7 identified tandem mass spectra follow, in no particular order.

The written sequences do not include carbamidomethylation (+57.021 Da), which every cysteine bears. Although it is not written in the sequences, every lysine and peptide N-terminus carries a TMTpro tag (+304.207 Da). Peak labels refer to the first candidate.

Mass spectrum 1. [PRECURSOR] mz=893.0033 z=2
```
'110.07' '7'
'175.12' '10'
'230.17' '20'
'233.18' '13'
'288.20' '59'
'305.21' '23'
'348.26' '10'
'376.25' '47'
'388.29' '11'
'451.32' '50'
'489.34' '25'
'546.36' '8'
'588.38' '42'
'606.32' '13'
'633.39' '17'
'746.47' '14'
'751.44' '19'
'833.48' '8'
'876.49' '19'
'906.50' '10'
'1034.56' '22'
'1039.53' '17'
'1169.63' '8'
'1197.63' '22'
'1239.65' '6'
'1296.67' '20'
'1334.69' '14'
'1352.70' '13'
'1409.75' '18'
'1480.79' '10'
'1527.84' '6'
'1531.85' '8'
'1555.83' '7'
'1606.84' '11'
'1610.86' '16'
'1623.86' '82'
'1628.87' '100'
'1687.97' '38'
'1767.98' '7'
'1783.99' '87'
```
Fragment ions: 451.32 -> y1+; 588.38 -> y2+; 751.44 -> y3+; 1039.53 -> y5+; 1239.65 -> y7+; 1296.67 -> y8+; 1409.75 -> y9+; 376.25 -> b1+; 489.34 -> b2+; 546.36 -> b3+; 633.39 -> b4+; 746.47 -> b5+; 906.50 -> b6+; 1034.56 -> b7+; 1197.63 -> b8+; 1334.69 -> b9+; 348.26 -> a1+; 1169.63 -> a8+; 110.07 -> imm(H); 305.21 -> whole tag
Candidate sequences:
#1 AIGSICQYHK (prob. 0.99)
Mass error: +1.1 ppm | Explained intensity: 43% | Residues whose order the peaks leave open: none

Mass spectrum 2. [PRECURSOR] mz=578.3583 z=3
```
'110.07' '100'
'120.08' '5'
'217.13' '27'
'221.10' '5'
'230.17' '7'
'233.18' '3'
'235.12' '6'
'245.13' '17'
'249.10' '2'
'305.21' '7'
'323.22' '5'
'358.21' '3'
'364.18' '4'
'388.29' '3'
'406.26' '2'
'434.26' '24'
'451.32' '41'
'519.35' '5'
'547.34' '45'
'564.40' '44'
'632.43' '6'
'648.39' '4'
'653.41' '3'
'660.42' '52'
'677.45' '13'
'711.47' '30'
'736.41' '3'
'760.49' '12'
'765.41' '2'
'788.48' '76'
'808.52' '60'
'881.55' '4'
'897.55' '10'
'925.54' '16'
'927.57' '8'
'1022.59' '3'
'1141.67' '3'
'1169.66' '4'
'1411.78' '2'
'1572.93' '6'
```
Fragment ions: 451.32 -> y1+; 564.40 -> y2+; 711.47 -> y3+; 808.52 -> y4+; 434.26 -> b1+; 547.34 -> b2+; 660.42 -> b3+; 788.48 -> b4+; 925.54 -> b5+; 1022.59 -> b6+; 1169.66 -> b7+; 406.26 -> a1+; 519.35 -> a2+; 632.43 -> a3+; 760.49 -> a4+; 897.55 -> a5+; 1141.67 -> a7+; 217.13 -> internal PF-CO; 235.12 -> internal HP; 245.13 -> internal PF; 358.21 -> internal PFL; 110.07 -> imm(H); 120.08 -> imm(F); 305.21 -> whole tag
Candidate sequences:
#1 ELLQHPFLK (prob. 0.99)
Mass error: -0.1 ppm | Explained intensity: 89% | Residues whose order the peaks leave open: none

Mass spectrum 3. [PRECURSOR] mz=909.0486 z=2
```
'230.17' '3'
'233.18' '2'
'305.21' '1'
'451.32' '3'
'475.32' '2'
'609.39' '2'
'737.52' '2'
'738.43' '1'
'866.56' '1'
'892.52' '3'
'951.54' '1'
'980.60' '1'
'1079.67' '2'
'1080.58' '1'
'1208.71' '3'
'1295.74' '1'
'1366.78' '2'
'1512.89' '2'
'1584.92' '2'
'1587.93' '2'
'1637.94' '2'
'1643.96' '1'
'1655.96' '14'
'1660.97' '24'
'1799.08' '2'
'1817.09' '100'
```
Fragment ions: 451.32 -> y1+; 609.39 -> y3+; 738.43 -> y4+; 951.54 -> y6+; 1080.58 -> y7+; 737.52 -> b1+; 866.56 -> b2+; 980.60 -> b3+; 1079.67 -> b4+; 1208.71 -> b5+; 1295.74 -> b6+; 1366.78 -> b7+; 1817.09 -> p+; 305.21 -> whole tag
Candidate sequences:
#1 KENVESAK (prob. 0.90)
Mass error: -2.7 ppm | Explained intensity: 68% | Residues whose order the peaks leave open: none

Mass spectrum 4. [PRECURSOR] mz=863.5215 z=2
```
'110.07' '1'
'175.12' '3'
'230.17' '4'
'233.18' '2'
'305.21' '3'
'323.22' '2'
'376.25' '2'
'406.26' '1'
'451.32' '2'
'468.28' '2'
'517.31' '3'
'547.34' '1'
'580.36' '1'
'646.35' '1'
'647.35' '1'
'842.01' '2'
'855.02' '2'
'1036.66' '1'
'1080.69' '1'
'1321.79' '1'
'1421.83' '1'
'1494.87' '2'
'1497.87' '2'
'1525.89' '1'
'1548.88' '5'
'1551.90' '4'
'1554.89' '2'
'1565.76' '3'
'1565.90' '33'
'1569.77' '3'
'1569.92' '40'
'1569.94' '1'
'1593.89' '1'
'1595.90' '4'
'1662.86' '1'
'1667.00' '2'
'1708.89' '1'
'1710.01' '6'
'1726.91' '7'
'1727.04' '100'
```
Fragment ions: 175.12 -> y1+; 517.31 -> y4+; 646.35 -> y5+; 406.26 -> b1+; 1080.69 -> b4+; 305.21 -> whole tag
Candidate sequences:
#1 TLKEETLQR (prob. 0.90)
Mass error: +0.2 ppm | Explained intensity: 5% | Residues whose order the peaks leave open: L2-E4, T6-Q8

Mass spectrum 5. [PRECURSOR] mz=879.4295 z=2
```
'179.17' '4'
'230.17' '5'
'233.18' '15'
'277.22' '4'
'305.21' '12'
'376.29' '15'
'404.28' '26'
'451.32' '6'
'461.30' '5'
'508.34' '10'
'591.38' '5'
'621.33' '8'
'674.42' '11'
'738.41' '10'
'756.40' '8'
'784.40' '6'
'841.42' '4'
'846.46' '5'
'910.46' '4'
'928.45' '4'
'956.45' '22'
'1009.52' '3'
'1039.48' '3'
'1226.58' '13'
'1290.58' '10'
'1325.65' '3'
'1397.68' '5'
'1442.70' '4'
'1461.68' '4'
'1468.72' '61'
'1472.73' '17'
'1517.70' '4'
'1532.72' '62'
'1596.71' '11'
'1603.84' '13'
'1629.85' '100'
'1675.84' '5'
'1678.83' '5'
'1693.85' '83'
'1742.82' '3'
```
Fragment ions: 451.32 -> y1+; 508.34 -> y2+; 404.28 -> b1+; 461.30 -> b2+; 621.33 -> b3+; 784.40 -> b4+; 841.42 -> b5+; 956.45 -> b6+; 591.38 -> y3-CH4SO+; 738.41 -> y4-CH4SO+; 910.46 -> y6-CH4SO+; 1290.58 -> y9-CH4SO+; 1039.48 -> b7-CH4SO+; 376.29 -> a1+; 756.40 -> a4+; 928.45 -> a6+; 305.21 -> whole tag
Candidate sequences:
#1 VGCYGDM[+15.9949]M[+15.9949]GK (prob. 0.99)
Mass error: +0.1 ppm | Explained intensity: 27% | Residues whose order the peaks leave open: none

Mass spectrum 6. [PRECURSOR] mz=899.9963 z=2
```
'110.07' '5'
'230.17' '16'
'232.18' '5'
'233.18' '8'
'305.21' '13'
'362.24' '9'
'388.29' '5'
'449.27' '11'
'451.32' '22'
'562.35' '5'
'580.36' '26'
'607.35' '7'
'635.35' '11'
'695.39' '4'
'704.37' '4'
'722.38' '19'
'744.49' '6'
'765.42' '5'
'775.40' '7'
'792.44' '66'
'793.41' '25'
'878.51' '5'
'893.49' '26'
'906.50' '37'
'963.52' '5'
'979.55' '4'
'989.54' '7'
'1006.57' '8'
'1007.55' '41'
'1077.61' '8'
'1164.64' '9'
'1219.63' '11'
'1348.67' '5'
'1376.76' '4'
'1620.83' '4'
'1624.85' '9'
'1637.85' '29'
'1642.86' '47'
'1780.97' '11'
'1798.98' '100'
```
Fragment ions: 451.32 -> y1+; 580.36 -> y2+; 695.39 -> y3+; 792.44 -> y4+; 893.49 -> y5+; 1006.57 -> y6+; 1077.61 -> y7+; 1164.64 -> y8+; 362.24 -> b1+; 449.27 -> b2+; 635.35 -> b3+; 722.38 -> b4+; 793.41 -> b5+; 906.50 -> b6+; 1007.55 -> b7+; 1219.63 -> b9+; 1348.67 -> b10+; 562.35 -> y2-H2O+; 704.37 -> b4-H2O+; 775.40 -> b5-H2O+; 989.54 -> b7-H2O+; 607.35 -> a3+; 765.42 -> a5+; 878.51 -> a6+; 979.55 -> a7+; 1798.98 -> p+; 305.21 -> whole tag
Candidate sequences:
#1 GSWSALTPDEK (prob. 0.99)
Mass error: +1.2 ppm | Explained intensity: 76% | Residues whose order the peaks leave open: none

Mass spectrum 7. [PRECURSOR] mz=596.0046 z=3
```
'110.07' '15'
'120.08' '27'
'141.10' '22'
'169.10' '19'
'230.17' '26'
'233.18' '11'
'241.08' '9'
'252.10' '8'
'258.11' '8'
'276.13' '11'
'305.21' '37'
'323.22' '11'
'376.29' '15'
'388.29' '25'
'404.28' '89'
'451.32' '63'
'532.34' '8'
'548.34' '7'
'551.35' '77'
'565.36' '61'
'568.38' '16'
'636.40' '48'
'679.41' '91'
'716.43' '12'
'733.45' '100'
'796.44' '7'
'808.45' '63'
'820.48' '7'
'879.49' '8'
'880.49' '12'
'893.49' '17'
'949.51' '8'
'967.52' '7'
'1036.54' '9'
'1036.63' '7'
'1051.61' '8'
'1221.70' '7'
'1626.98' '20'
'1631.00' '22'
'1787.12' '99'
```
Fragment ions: 451.32 -> y1+; 565.36 -> y2+; 636.40 -> y3+; 733.45 -> y4+; 820.48 -> y5+; 404.28 -> b1+; 551.35 -> b2+; 679.41 -> b3+; 808.45 -> b4+; 879.49 -> b5+; 548.34 -> y2-NH3+; 716.43 -> y4-NH3+; 376.29 -> a1+; 141.10 -> internal PA-CO; 169.10 -> internal PA; 258.11 -> internal QE; 276.13 -> internal FQ; 120.08 -> imm(F); 305.21 -> whole tag
Candidate sequences:
#1 VFQEASSPANK (prob. 0.99)
Mass error: +0.1 ppm | Explained intensity: 68% | Residues whose order the peaks leave open: none

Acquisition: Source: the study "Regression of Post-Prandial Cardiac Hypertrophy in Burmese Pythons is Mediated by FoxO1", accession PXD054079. Sample species: Python bivittatus. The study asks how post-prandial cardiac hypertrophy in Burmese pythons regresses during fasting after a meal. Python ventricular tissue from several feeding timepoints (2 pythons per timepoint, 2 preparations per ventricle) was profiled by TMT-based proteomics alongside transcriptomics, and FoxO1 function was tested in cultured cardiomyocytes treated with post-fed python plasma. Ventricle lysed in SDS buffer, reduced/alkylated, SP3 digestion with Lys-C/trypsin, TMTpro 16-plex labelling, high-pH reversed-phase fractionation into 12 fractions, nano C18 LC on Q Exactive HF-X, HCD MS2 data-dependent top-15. The digestion used trypsin. Measured on Q Exactive HF-X. Charge deconvolution was applied to those fragments whose charge was readable.